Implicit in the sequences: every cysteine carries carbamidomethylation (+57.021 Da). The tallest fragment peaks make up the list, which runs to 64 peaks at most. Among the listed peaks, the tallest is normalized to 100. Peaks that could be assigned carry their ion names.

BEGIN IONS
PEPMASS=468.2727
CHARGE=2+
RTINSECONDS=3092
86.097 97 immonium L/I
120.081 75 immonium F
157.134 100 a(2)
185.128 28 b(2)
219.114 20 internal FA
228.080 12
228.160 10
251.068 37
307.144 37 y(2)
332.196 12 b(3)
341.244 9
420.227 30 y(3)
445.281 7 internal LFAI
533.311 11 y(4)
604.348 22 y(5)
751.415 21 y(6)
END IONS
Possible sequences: {"ALFAILCK": "99%"}
Chemical formula: C44H74N10O10S | Calculated mass: 934.5310 Da | Precursor error: -0.2 ppm | Intensity explained: 87% | Cleavages seen: 5 of 7 | Observed mass: 934.531 Da

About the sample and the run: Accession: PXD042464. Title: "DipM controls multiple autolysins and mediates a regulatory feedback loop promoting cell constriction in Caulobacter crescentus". Sample: Caulobacter vibrioides. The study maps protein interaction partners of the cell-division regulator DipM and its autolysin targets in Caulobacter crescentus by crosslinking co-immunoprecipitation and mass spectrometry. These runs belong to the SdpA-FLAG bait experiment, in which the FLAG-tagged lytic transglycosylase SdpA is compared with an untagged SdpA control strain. Sample details: strain: NA1000 derivative; material: cells; extract: anti-FLAG co-immunoprecipitation after formaldehyde crosslinking. The sample was digested using trypsin. Tandem mass spectra were obtained on Q Exactive Plus by means of HCD fragmentation.